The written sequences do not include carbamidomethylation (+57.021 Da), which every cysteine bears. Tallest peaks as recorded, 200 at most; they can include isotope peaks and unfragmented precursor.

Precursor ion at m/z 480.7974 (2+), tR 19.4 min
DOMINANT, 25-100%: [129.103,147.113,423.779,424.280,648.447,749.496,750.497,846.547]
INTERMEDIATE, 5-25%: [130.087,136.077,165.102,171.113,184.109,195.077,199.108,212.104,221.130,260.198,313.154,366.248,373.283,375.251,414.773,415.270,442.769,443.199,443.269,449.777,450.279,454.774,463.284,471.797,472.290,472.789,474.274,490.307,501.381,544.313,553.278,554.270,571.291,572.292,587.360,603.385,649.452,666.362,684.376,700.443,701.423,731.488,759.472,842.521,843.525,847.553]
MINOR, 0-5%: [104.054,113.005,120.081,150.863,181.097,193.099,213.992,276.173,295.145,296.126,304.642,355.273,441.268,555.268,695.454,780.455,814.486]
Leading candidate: NPTFKLLK
Confidence in the match: confident
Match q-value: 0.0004
Ion assignments:
y1+: 147.11
y2+: 260.20
y3+: 373.28
y4+: 501.38
y5+: 648.45
y6+: 749.50
y6++: 375.25
y7+: 846.55
y7++: 423.78
b2+: 212.10
b3+: 313.15
b7+: 814.49
y1-H2O+: 129.10
y1-NH3+: 130.09
y3-H2O+: 355.27
y6-H2O+: 731.49
y6-H2O++: 366.25
y7-H2O++: 414.77
b2-NH3+: 195.08
b3-H2O+: 295.15
b3-NH3+: 296.13
b4-NH3+: 443.20
b5-NH3+: 571.29
b6-NH3+: 684.38
a2+: 184.11
prec-H2O++: 471.80
prec-NH3++: 472.29
int(PT-CO): 171.11
int(PT-H2O): 181.10
int(PT): 199.11
int(FK): 276.17
int(PTFK): 474.27
int(TFKL): 490.31
int(PTFKL): 587.36
int(PTFKLL): 700.44
imm(F): 120.08
y7++ M+1: 424.28
prec-NH3++ M+1: 472.79
y5+ M+1: 649.45
y6+ M+1: 750.50
y7+ M+1: 847.55

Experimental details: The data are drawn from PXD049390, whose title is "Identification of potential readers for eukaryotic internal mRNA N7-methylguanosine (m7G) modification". Derived from Homo sapiens. Conditions of this sample: strain: HepG2; material: cell lysate; extract: biotinylated RNA probe streptavidin pull-down; fraction: gel band 05. Peptides were generated by digestion with trypsin. Instrument: Orbitrap Fusion Lumos.